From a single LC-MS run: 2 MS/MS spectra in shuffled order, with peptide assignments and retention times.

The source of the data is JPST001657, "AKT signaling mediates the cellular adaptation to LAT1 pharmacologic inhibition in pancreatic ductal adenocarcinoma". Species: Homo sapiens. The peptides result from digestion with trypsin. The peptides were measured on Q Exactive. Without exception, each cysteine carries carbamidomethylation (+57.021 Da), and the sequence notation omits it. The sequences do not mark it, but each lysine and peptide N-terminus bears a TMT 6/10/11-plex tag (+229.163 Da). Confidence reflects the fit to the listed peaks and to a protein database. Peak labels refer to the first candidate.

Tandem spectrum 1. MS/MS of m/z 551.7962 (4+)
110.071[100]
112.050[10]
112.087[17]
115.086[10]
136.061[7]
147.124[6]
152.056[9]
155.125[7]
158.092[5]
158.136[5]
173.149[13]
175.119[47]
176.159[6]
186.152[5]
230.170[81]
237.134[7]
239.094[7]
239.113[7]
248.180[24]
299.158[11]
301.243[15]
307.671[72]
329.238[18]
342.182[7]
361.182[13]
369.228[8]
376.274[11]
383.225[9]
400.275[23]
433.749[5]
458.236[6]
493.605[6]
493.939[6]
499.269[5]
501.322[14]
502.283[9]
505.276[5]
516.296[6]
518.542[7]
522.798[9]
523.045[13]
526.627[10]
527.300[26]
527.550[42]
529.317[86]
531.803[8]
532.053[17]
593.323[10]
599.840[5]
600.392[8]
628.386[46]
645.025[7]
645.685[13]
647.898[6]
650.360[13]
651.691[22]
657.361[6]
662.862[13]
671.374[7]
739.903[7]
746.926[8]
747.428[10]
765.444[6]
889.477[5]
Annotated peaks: 110.071 is Imm-H; 112.087 is Imm-R-NH3; 158.092 is y1-NH3; 175.119 is y1; 230.170 is whole tag; 237.134 is internal-VH; 239.113 is internal-HT; 299.158 is y5-NH3++; 301.243 is a1; 307.671 is y5++; 329.238 is b1; 342.182 is y6-H3PO4++; 361.182 is y3; 383.225 is b5++; 400.275 is b2; 433.749 is b6++; 499.269 is y4-H2O; 501.322 is a3; 527.300 is precursor-H3PO4++++; 527.550 is precursor-H3PO4++++ M+1; 529.317 is b3; 600.392 is a4; 628.386 is b4; 647.898 is b8++; 671.374 is y10-H3PO4++; 739.903 is y11-H3PO4++; 746.926 is b10-H3PO4++; 747.428 is b5-H2O; 765.444 is b5; 889.477 is y14-H3PO4++
Best candidate: VAEVHTAKES[Phospho]PRGER
Confidence: high
Could also be: -
Retention time: 40.2 min

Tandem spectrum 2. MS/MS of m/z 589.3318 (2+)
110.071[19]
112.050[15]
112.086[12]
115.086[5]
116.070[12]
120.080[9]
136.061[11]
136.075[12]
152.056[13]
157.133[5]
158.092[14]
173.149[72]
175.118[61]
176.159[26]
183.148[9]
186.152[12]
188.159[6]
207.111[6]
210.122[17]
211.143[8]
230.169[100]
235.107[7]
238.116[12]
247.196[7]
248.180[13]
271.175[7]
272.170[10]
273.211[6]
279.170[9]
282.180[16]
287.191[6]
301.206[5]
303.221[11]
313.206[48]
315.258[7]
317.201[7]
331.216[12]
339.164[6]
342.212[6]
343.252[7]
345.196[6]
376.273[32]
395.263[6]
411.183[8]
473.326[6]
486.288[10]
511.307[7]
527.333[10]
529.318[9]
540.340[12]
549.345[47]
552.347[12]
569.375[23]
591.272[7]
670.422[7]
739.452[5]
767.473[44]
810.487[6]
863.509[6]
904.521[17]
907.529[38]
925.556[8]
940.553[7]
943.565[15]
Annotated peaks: 112.086 is Imm-R-NH3; 158.092 is y1-NH3; 175.118 is y1; 230.169 is whole tag; 271.175 is y2-NH3; 282.180 is internal-PLA; 342.212 is y3-NH3; 395.263 is internal-PLAL; 411.183 is b1; 511.307 is b3-H3PO4; 540.340 is precursor-H3PO4++; 552.347 is y5-NH3; 569.375 is y5; 591.272 is b3-H2O; 670.422 is y6; 767.473 is y7
Best candidate: T[Phospho]PTPLALR
Confidence: high
Could also be: -
Retention time: 60.8 min